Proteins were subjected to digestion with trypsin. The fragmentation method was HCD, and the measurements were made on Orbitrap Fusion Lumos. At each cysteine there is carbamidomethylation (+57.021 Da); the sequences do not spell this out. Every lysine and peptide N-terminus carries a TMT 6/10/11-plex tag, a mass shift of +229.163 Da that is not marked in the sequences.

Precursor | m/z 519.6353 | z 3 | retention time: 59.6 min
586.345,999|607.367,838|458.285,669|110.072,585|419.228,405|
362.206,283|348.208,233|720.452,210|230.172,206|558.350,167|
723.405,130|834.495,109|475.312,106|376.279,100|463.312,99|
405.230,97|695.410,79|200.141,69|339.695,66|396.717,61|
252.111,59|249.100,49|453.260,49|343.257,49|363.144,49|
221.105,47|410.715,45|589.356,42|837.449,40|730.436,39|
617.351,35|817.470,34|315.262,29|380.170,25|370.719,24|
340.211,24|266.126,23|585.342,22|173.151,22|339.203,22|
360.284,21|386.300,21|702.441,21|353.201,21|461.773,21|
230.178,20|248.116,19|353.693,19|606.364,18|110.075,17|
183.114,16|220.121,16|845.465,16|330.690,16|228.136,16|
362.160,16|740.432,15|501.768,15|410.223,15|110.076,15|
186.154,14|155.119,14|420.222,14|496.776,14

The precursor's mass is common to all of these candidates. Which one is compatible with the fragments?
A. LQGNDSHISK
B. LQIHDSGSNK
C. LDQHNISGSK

Candidate C, LDQHNISGSK.

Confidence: secure, 99%
What each peak is:
mz,ion
110.072,Imm-H
200.141,int NI-CO
228.136,int NI
230.172,cleaved tag
252.111,int HN
266.126,int QH
315.262,a1
343.257,b1
353.201,b4-H2O^2
353.693,b4-NH3^2
362.206,b4^2
376.279,y1
380.170,int QHN
410.223,b5-H2O^2
410.715,b5-NH3^2
419.228,b5^2
458.285,b2
463.312,y2
558.350,a3
586.345,b3
589.356,y4-H2O
607.367,y4
695.410,a4
702.441,y5-H2O
720.452,y5
723.405,b4
817.470,y6-NH3
834.495,y6
837.449,b5